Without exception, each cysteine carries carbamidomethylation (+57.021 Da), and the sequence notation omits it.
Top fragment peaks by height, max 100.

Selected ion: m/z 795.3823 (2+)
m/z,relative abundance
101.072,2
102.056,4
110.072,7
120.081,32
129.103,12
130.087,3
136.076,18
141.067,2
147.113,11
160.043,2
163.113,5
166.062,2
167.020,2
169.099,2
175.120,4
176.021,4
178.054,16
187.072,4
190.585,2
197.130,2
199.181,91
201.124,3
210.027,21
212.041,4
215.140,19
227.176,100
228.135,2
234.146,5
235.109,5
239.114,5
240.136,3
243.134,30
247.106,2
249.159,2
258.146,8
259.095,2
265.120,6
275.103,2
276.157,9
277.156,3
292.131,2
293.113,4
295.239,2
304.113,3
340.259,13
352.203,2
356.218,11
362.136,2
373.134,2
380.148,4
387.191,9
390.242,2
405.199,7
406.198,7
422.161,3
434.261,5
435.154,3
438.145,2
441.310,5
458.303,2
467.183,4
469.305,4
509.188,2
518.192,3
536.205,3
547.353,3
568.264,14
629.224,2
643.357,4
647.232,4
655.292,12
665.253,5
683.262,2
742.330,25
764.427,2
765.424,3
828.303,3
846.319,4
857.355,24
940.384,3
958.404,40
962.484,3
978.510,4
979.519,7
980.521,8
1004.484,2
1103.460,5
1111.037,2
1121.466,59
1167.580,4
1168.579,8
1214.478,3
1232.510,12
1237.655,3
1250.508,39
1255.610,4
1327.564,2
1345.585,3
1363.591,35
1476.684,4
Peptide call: LLLEYTDSSYEEK
Estimated confidence: very strong
Could also be: nothing close
PTMs: none
Molecular formula: C71H108N14O27
Error: -0.5 ppm
Matched intensity: 72%
Backbone bonds with an ion: 12 of 12
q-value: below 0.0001
Order not shown by the fragments: none
Identified fragments: 147.113 (y(1)), 276.157 (y(2)), 405.199 (y(3)), 568.264 (y(4)), 655.292 (y(5)), 742.330 (y(6)), 857.355 (y(7)), 958.404 (y(8)), 1121.466 (y(9)), 1250.508 (y(10)), 1363.591 (y(11)), 1476.684 (y(12)), 227.176 (b(2)), 340.259 (b(3)), 469.305 (b(4)), 129.103 (y(1)-H2O), 130.087 (y(1)-NH3), 258.146 (y(2)-H2O), 387.191 (y(3)-H2O), 940.384 (y(8)-H2O), 1103.460 (y(9)-H2O), 1232.510 (y(10)-H2O), 1345.585 (y(11)-H2O), 199.181 (a(2)), 441.310 (a(4)), 215.140 (int(LE-CO)), 243.134 (int(LE)), 247.106 (int(YT-H2O)), 259.095 (int(EE)), 265.120 (int(YT)), 275.103 (int(EY-H2O)), 293.113 (int(EY)), 304.113 (int(TDS)), 356.218 (int(LLE)), 362.136 (int(YTD-H2O)), 380.148 (int(YTD)), 406.198 (int(LEY)), 509.188 (int(EYTD)), 102.056 (imm(E)), 136.076 (imm(Y))

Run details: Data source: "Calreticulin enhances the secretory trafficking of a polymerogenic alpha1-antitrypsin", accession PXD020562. Taxon: Homo sapiens. Conditions of this sample: strain: Huh7.5; material: hepatoma cells; treatment: transfected with eYFP-ATZ; extract: GFP-Trap pull-down of eYFP-ATZ. Digestion enzyme: trypsin. Fragmentation method: HCD.